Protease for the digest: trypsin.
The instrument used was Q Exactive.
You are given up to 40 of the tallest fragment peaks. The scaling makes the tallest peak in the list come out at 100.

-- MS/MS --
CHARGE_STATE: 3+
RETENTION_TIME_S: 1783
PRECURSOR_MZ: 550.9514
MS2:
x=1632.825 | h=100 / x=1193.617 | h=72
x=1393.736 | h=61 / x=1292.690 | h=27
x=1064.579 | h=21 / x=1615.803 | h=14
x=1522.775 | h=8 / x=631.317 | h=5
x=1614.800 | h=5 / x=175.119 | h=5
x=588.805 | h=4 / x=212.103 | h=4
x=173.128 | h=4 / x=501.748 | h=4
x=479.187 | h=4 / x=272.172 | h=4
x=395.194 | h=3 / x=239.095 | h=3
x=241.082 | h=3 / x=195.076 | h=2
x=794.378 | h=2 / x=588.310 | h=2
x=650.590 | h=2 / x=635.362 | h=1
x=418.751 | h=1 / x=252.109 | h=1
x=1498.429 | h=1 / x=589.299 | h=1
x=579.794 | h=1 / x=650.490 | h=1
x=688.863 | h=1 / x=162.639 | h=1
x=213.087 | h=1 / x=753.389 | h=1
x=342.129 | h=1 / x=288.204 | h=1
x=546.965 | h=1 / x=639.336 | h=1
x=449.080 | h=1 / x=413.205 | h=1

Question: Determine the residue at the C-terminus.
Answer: R, that is, arginine.

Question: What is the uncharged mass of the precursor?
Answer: The neutral mass is 1649.832 Da, from (m/z − 1.00728) × 3.

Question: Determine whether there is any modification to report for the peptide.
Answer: Modified: yes (carbamidomethylation on C6).

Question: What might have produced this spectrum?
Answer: QETVEC[+57.0215]LRKFNAR
Est. probability: 0.99

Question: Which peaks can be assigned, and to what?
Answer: y(9) 1193.617; y(11) 1393.736; y(10) 1292.690; y(8) 1064.579; y(12) 1522.775; y(1) 175.119; y(9)-NH3²⁺ 588.805; b(2)-NH3 241.082; y(9)-H2O²⁺ 588.310; y(5) 635.362; y(11)-NH3²⁺ 688.863; b(3)-NH3 342.129

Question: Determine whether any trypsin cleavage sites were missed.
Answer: After R8 and K9; 2 in total.